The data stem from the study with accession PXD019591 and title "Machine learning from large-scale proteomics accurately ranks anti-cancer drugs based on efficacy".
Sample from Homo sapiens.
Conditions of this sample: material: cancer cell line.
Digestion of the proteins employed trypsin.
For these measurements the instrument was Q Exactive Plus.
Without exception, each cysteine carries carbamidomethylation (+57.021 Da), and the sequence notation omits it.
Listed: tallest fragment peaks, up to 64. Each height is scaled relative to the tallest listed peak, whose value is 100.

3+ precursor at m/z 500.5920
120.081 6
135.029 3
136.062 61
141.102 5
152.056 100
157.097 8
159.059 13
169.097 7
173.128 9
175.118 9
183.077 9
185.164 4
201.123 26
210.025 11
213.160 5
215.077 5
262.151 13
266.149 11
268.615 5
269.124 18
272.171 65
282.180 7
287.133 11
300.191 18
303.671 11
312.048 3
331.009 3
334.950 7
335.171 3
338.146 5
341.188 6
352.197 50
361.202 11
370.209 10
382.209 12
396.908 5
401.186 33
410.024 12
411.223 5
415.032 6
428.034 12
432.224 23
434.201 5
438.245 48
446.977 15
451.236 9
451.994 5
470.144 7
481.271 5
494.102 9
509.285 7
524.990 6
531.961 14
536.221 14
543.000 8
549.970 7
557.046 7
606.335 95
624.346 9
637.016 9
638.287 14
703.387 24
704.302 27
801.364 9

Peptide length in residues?
14 residues long.

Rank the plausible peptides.
  AQSLVISPPAPS[+79.9663]PR	99%

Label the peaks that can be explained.
141.102	internal PA-CO
169.097	internal PA
173.128	internal SL-CO
175.118	y1
183.077	b2-NH3
185.164	internal LV-CO
201.123	internal SL
213.160	internal LV
266.149	internal PPA
268.615	y4++
269.124	b3-H2O
272.171	y2
282.180	internal SLV-H2O
287.133	b3
300.191	internal SLV
303.671	y6-H3PO4++
341.188	y3-H3PO4
352.197	y7-H3PO4++
382.209	b4-H2O
401.186	y7++
438.245	y4-H3PO4
481.271	b5-H2O
509.285	y5-H3PO4
536.221	y4
606.335	y6-H3PO4
703.387	y7-H3PO4
801.364	y7

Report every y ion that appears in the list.
y1, y2, y4 and y7.

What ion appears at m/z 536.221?
m/z 536.221 = y4; the last 4 residues (PSPR), charge 1+.

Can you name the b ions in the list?
b3.